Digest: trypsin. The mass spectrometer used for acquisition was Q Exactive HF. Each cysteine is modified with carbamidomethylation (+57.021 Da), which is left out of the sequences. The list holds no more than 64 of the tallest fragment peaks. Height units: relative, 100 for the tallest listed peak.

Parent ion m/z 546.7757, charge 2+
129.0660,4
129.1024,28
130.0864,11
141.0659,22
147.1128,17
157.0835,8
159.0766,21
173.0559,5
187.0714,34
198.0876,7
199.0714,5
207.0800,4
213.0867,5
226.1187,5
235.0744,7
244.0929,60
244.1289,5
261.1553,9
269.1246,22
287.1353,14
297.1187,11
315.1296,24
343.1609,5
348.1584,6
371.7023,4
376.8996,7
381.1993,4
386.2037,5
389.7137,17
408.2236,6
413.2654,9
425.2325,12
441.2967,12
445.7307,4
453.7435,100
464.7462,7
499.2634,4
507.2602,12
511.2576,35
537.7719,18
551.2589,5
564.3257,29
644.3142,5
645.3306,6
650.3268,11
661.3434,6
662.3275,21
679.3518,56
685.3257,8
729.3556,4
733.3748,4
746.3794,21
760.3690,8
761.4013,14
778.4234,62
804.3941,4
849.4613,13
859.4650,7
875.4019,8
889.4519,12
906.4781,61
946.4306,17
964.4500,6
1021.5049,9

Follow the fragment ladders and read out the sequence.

The precursor has m/z 546.7757 and charge 2+, which gives a neutral mass of 1091.537 Da.

y series, C-terminal residue first, counted from water plus a proton (19.018):
y1 147.1128: +128.0950 = K
y2 261.1553: +114.0425 = N
y3 408.2236: +147.0683 = F
y4 564.3257: +156.1021 = R
y5 679.3518: +115.0261 = D
y6 778.4234: +99.0716 = V
y7 849.4613: +71.0379 = A
y8 906.4781: +57.0168 = G
y9 1021.5049: +115.0268 = D
The last y ion falls 71.04 short of MH+, which corresponds to A

b ladder (N-terminus first), start = proton (1.007):
b ion 187.0714: +186.0641 = a gap that fits W, or A + D, or E + G (order open)
b ion 244.0929: +57.0215 = G
b ion 315.1296: +71.0367 = A
b ion 685.3257: +370.1961 = an unassigned stretch
b ion 946.4306: +261.1049 = a gap that fits F + N (order open)
Remainder from the last b ion to MH+ minus water: 128.10 = K

The matched sequence, ADGAVDRFNK, has a theoretical mass of 1091.536 Da.

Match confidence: almost certain, 99%
Annotated peaks: internal-GA = 129.0660 | y1-H2O = 129.1024 | y1-NH3 = 130.0864 | y1 = 147.1128 | a2 = 159.0766 | internal-DG = 173.0559 | b2 = 187.0714 | b3 = 244.0929 | y2-NH3 = 244.1289 | y2 = 261.1553 | a4 = 287.1353 | b4-H2O = 297.1187 | b4 = 315.1296 | internal-DGAV = 343.1609 | y6-NH3++ = 381.1993 | y6++ = 389.7137 | y3 = 408.2236 | y7++ = 425.2325 | y8++ = 453.7435 | y9++ = 511.2576 | p-H2O++ = 537.7719 | y4 = 564.3257 | y5-H2O = 661.3434 | y5-NH3 = 662.3275 | y5 = 679.3518 | b7 = 685.3257 | y6 = 778.4234 | y7 = 849.4613 | y8-NH3 = 889.4519 | y8 = 906.4781 | b9 = 946.4306 | y9 = 1021.5049